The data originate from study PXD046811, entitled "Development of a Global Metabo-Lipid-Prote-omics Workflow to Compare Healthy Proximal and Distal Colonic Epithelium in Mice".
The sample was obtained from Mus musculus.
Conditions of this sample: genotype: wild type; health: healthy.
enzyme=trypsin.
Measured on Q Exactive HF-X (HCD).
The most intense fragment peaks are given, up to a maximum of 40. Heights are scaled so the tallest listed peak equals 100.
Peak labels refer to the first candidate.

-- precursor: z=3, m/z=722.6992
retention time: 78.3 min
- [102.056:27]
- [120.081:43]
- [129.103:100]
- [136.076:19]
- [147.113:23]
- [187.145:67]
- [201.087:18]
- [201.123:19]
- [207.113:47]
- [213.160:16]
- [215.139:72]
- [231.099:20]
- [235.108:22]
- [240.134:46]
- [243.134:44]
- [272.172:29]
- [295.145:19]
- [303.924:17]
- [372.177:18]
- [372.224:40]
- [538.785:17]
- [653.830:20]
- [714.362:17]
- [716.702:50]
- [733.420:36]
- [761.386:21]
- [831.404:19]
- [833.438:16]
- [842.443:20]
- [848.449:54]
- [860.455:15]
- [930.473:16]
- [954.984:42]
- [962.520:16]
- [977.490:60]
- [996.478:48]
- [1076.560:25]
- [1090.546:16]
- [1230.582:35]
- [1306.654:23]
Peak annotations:
147.113 y1 +K
733.420 y8
848.449 y9 +N(+0.98)
977.490 y10 +E
1076.560 y11 +V
538.785 y11²⁺
1306.654 y13 +TE
653.830 y13²⁺
833.438 y16²⁺ +FLV
954.984 y19²⁺ +GAD
761.386 b7
860.455 b8 +V
1090.546 b10 +TE
129.103 y1-H2O
240.134 b2-H2O
842.443 b8-H2O
102.056 a1
716.702 prec-H2O³⁺
201.123 int. VT
213.160 int. LV
231.099 int. TE
120.081 imm(F)
Potential peptides:
- EKGADFLVTEVEN(+0.98)GGSLGSKK (probable, 90%)
Mods: deamidation on N13
Monoisotopic mass: 2165.0852 Da
Bonds covered: 9 of 20
From protein: Pyruvate kinase PKM (Pkm, P52480)
Position in protein: 187-207
Stretches of unproven order: E1-K2, G3-D5, F6-L7, T9-E10, G14-K20